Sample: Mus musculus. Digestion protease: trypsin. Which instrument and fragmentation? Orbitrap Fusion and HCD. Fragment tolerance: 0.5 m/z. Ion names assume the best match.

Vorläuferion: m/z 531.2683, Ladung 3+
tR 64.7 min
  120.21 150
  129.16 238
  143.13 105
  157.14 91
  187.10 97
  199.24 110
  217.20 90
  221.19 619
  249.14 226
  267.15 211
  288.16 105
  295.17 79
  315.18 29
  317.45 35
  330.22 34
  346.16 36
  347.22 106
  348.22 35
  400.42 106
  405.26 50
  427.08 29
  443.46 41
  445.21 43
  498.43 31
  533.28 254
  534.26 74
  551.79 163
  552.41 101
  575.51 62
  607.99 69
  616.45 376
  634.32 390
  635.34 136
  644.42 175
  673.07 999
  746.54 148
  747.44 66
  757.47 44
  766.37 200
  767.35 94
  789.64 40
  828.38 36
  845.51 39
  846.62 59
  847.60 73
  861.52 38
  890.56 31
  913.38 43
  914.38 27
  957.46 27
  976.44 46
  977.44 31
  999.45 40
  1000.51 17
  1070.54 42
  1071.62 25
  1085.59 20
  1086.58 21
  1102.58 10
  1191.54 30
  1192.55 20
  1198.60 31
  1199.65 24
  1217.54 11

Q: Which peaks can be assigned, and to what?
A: 129.16 a2+; 157.14 b2+; 267.15 y4++; 288.16 b3+; 330.22 y3-NH3+; 347.22 y3+; 533.28 y4+; 534.26 y4+ iso1; 616.45 b6+; 634.32 y5+; 635.34 y5+ iso1; 828.38 b8-NH3+; 845.51 b8+; 861.52 y7+; 976.44 y8+; 977.44 y8+ iso1; 1086.58 y9-H2O+; 1191.54 y10+; 1192.55 y10+ iso1

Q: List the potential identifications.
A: {"GVMLSQDNITWTAR": "99%"}

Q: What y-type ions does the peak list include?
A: y3, y4, y5, y7, y8 and y10.

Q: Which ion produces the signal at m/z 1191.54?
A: The peak at m/z 1191.54 belongs to y10+, i.e. the last 10 residues (SQDNITWTAR), charge 1+.